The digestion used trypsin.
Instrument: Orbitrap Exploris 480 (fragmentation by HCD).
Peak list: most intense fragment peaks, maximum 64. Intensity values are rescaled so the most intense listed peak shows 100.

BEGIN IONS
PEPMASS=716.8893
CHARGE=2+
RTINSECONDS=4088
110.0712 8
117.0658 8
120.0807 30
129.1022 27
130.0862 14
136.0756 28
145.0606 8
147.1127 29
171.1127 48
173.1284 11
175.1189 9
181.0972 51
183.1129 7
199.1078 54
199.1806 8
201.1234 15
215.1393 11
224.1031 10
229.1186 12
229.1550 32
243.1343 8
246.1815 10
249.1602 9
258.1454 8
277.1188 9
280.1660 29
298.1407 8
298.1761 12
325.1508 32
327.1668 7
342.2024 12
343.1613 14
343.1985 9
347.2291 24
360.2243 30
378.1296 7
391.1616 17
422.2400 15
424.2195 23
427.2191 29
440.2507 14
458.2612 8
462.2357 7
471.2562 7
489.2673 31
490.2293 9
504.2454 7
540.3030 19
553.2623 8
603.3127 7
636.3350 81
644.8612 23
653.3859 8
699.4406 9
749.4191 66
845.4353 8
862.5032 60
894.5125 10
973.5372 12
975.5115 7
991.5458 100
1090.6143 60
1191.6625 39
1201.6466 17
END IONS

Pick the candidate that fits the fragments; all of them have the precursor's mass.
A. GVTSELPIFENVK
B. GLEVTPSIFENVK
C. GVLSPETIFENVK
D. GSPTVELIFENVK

D = GSPTVELIFENVK.

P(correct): 0.99
Ion assignments:
- a(2), 117.0658
- F immonium, 120.0807
- y(1)-H2O, 129.1022
- y(1)-NH3, 130.0862
- b(2), 145.0606
- y(1), 147.1127
- PT-CO internal, 171.1127
- TV-CO internal, 173.1284
- PT-H2O internal, 181.0972
- TV-H2O internal, 183.1129
- PT internal, 199.1078
- TV internal, 201.1234
- EL-CO internal, 215.1393
- b(3)-H2O, 224.1031
- VE internal, 229.1186
- y(2)-NH3, 229.1550
- EL internal, 243.1343
- y(2), 246.1815
- FE internal, 277.1188
- PTV-H2O internal, 280.1660
- PTV internal, 298.1761
- b(4)-H2O, 325.1508
- VEL internal, 342.2024
- b(4), 343.1613
- y(3)-NH3, 343.1985
- y(3), 360.2243
- FEN internal, 391.1616
- b(5)-H2O, 424.2195
- PTVE internal, 427.2191
- y(4)-H2O, 471.2562
- y(4), 489.2673
- FENV internal, 490.2293
- IFEN internal, 504.2454
- PTVEL internal, 540.3030
- b(6)-H2O, 553.2623
- y(5), 636.3350
- y(11)^2, 644.8612
- PTVELI internal, 653.3859
- y(6), 749.4191
- y(7), 862.5032
- y(8)-H2O, 973.5372
- y(8), 991.5458
- y(9), 1090.6143
- y(10), 1191.6625